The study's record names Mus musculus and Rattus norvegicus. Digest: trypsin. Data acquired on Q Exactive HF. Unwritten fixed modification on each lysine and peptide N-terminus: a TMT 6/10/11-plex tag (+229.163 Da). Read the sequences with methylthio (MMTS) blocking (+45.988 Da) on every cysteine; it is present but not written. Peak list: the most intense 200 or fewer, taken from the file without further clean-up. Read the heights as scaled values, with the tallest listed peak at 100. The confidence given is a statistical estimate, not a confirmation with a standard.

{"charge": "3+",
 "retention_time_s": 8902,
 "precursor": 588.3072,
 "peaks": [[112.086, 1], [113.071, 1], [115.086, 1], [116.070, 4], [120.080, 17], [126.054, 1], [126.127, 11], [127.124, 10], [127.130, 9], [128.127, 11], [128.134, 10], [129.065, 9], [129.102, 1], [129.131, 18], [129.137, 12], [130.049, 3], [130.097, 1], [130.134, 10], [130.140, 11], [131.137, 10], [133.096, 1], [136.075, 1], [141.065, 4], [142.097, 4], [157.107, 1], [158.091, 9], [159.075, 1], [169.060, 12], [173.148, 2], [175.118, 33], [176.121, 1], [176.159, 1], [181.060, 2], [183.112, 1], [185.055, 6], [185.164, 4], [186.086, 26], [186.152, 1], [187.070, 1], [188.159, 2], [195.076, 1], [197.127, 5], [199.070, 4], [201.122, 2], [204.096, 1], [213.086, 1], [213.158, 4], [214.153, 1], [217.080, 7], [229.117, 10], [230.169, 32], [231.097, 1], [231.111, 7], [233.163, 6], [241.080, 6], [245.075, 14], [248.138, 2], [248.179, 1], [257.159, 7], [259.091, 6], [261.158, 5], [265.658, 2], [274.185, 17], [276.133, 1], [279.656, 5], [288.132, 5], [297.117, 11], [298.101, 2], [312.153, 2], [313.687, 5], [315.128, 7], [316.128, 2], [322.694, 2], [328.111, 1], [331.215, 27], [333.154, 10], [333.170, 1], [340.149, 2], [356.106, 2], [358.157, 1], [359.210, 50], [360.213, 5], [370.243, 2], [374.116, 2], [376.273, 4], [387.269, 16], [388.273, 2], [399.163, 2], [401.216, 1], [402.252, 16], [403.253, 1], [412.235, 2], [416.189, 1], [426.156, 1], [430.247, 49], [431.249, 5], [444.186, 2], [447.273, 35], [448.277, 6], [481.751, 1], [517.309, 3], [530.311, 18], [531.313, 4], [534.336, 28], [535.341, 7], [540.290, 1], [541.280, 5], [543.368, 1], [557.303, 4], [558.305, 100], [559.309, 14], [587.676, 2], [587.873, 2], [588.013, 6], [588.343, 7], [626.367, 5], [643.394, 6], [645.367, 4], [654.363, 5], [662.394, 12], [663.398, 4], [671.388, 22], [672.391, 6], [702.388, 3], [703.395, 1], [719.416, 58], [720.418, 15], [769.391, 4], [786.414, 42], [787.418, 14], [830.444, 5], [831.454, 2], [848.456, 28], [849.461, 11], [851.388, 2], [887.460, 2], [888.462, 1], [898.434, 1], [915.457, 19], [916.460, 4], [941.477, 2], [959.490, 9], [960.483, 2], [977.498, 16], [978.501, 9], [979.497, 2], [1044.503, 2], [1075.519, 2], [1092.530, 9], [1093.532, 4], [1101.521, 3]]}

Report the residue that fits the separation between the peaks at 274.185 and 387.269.
Subtraction gives 113.084, which matches the residue mass of leucine or isoleucine (L/I) (113.084).

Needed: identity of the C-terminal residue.
R (arginine).

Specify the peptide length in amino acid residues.
It contains 13 residues.

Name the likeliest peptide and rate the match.
EAQLDEEGQFLVR
Assignment confidence: confident

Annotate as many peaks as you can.
175.118 y1, 274.185 y2, 387.269 y3, 534.336 y4, 662.394 y5, 719.416 y6, 848.456 y7, 977.498 y8, 1092.530 y9, 359.210 b1, 430.247 b2, 558.305 b3, 671.388 b4, 786.414 b5, 915.457 b6, 1044.503 b7, 1101.521 b8, 157.107 y1-H2O, 158.091 y1-NH3, 257.159 y2-NH3, 370.243 y3-NH3, 517.309 y4-NH3, 645.367 y5-NH3, 702.388 y6-NH3, 830.444 y7-H2O, 959.490 y8-H2O, 412.235 b2-H2O, 540.290 b3-H2O, 541.280 b3-NH3, 654.363 b4-NH3, 769.391 b5-NH3, 898.434 b6-NH3, 331.215 a1, 402.252 a2, 530.311 a3, 643.394 a4, 887.460 a6, 159.075 int. EG-CO, 169.060 int. EG-H2O, 185.164 int. LV-CO, 186.086 int. GQ, 187.070 int. EG, 201.122 int. LD-CO, 213.158 int. LV, 217.080 int. DE-CO, 229.117 int. LD, 231.097 int. EE-CO, 233.163 int. FL-CO, 241.080 int. EE-H2O, 245.075 int. DE, 248.138 int. QF-CO, 259.091 int. EE, 261.158 int. FL, 276.133 int. QF, 297.117 int. EGQ-H2O, 315.128 int. EGQ, 333.154 int. GQF, 340.149 int. LDE-H2O, 356.106 int. DEE-H2O, 358.157 int. LDE, 374.116 int. DEE, 112.086 imm(R-NH3), 120.080 imm(F), 230.169 intact tag, 126.127 tag reporter, 127.124 tag reporter, 127.130 tag reporter, 128.127 tag reporter, 128.134 tag reporter, 129.131 tag reporter, 129.137 tag reporter, 130.134 tag reporter, 130.140 tag reporter, 131.137 tag reporter, 176.121 y1+i, 316.128 int. EGQ+i, 360.213 b1+i, 388.273 y3+i, 403.253 a2+i, 431.249 b2+i, 531.313 a3+i, 535.341 y4+i, 559.309 b3+i, 663.398 y5+i, 672.391 b4+i, 703.395 y6-NH3+i, 720.418 y6+i, 787.418 b5+i, 831.454 y7-H2O+i, 849.461 y7+i, 888.462 a6+i, 916.460 b6+i, 978.501 y8+i, 979.497 y8+2i, 1093.532 y9+i

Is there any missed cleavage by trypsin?
Missed cleavages: none.